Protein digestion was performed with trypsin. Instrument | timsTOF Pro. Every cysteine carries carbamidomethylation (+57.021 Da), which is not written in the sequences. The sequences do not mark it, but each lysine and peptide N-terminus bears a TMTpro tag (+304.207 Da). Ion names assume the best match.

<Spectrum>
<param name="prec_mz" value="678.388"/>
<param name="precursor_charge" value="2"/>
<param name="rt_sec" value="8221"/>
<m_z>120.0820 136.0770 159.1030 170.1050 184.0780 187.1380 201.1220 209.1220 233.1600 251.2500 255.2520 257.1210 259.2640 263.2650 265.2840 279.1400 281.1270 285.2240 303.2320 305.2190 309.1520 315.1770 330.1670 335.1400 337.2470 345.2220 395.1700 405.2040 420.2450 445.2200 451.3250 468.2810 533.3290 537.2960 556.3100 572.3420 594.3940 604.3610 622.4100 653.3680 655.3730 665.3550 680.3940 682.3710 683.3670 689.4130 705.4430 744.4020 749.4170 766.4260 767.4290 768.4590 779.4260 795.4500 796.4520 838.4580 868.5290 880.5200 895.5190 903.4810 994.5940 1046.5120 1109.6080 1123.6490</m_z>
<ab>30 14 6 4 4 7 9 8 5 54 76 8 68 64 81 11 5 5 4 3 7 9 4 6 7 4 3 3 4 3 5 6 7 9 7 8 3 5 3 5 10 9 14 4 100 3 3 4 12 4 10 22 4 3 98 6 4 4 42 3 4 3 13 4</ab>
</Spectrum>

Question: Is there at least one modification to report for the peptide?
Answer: No modifications to list.

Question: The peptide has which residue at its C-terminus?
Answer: The residue is leucine or isoleucine (L/I).

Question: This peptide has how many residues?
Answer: 9 residues.

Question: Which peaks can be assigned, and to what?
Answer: b1 +Y 468.2810 | b3 +SQ 683.3670 | b4 +L 796.4520 | b5 +V 895.5190 | b6 +V 994.5940 | b7 +E 1123.6490 | b2-H2O 537.2960 | b3-H2O 665.3550 | b4-NH3 779.4260 | a3 655.3730 | a4 768.4590 | internal-VET 330.1670 | imm. Y 136.0770

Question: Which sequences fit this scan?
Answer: YSQLVVETI
Assignment confidence: 0.95
Next best: none close

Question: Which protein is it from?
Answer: H1.10 linker histone (LOC113836998, A0A8C2M9P6), residues 47 to 55.